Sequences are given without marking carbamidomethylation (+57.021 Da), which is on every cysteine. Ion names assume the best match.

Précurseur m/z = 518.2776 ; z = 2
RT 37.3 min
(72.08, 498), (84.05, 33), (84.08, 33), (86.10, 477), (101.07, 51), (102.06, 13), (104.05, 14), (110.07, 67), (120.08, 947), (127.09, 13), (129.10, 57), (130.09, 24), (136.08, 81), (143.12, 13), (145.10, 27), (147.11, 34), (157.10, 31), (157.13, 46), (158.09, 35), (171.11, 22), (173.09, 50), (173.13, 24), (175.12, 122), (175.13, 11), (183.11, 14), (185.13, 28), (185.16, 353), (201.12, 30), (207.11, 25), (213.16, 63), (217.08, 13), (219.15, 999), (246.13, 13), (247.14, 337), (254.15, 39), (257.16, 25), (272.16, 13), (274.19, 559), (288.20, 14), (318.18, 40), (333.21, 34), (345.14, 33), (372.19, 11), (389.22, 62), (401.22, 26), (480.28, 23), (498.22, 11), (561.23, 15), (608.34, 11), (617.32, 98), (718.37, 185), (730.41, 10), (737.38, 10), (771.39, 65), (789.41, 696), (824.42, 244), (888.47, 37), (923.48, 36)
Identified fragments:
175.12	y1
274.19	y2
389.22	y3
617.32	y5
718.37	y6
789.41	y7
888.47	y8
247.14	b2
318.18	b3
158.09	y1-17
257.16	y2-17
372.19	y3-17
771.39	y7-18
401.22	b4-18
219.15	a2
143.12	internal-VA-28
145.10	internal-AT-28
171.11	internal-VA
173.09	internal-AT
173.13	internal-TV-28
183.11	internal-TV-18
201.12	internal-TV
254.15	internal-VAT-18
272.16	internal-VAT
72.08	imm V
84.05	imm E-18
102.06	imm E
120.08	imm F
Peptide matches:
- FVATVEDVR [0.99]
PTMs: none | Error: +1.0 ppm | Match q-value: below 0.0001 | Protein match: ATPase, AAA family (MXAN_6610, Q1CXZ5) | Position in protein: 297-305 | Protein's organism: Myxococcus xanthus | Measured neutral mass: 1034.541 Da | Residues whose order the peaks leave open: V5-E6

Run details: organism=Myxococcus xanthus DK 1622. Sample details: strain: DK1622 derivative. Proteolysis was carried out with trypsin. Instrument | Q Exactive.